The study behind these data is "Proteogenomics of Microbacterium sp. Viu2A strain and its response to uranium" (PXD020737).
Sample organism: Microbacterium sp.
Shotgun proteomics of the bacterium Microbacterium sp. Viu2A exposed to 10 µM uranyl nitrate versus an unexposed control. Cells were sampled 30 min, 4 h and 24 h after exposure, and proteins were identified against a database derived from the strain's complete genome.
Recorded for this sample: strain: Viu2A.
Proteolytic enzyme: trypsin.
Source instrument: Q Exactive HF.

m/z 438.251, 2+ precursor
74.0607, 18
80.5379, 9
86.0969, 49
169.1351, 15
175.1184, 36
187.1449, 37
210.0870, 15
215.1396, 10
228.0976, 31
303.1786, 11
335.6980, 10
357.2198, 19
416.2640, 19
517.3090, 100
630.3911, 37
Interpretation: GSTLTLQR (confidence 0.99)
Theoretical neutral mass: 874.4872 Da
Matched intensity: 88%
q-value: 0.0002
Measured neutral mass: 874.487 Da
Matched peaks: 74.06 (immonium T) | 86.10 (immonium L/I) | 175.12 (y(1)) | 187.14 (internal TL-CO) | 215.14 (internal TL) | 228.10 (b(3)-H2O) | 303.18 (y(2)) | 357.22 (y(6)-H2O++) | 416.26 (y(3)) | 517.31 (y(4)) | 630.39 (y(5))